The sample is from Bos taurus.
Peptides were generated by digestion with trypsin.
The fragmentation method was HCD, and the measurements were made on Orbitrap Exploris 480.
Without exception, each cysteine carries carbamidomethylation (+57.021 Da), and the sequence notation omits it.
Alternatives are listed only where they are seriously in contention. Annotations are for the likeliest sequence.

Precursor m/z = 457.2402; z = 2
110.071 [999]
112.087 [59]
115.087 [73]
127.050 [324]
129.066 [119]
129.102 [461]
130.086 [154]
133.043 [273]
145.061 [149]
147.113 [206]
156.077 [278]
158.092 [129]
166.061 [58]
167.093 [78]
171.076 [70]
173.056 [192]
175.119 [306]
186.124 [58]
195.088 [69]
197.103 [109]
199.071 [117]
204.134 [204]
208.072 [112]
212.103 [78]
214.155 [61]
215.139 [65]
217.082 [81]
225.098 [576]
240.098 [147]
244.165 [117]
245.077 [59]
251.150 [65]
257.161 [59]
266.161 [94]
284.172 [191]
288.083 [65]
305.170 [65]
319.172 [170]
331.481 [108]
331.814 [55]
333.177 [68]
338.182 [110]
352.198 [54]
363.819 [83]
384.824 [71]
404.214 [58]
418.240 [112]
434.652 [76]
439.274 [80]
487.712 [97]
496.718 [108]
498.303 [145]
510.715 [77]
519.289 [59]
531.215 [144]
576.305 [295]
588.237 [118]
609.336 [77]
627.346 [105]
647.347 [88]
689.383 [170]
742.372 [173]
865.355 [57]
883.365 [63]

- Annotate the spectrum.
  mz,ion
110.071,imm H
129.102,y1-H2O
130.086,y1-NH3
147.113,y1
186.124,y2-H2O
197.103,a2
204.134,y2
225.098,b2
333.177,y3
338.182,b3
352.198,internal HIT
404.214,y4
689.383,y7

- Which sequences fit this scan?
  SHITAAEGK
Reliability: 0.99
Could also be: none in contention

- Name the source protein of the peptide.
  MICOS complex subunit MIC60 (IMMT, F1MXX0), residues 311 to 319.

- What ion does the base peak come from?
  m/z 110.071 is identified as imm H, representing the immonium ion of histidine.